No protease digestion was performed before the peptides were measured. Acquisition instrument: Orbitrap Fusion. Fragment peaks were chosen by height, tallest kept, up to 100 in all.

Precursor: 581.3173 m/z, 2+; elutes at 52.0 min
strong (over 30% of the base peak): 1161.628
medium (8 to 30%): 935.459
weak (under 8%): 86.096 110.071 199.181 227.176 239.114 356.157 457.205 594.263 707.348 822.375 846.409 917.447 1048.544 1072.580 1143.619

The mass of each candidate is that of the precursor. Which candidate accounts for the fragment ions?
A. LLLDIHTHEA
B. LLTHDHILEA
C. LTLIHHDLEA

A, LLLDIHTHEA.

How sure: 99%
Identified fragments: {"imm. L/I": 86.10, "imm. H": 110.07, "a2": 199.18, "b2": 227.18, "y3": 356.16, "y4": 457.21, "y5": 594.26, "y6": 707.35, "y7": 822.38, "y8-H2O": 917.45, "y8": 935.46, "y9": 1048.54, "b9": 1072.58, "precursor": 1161.63}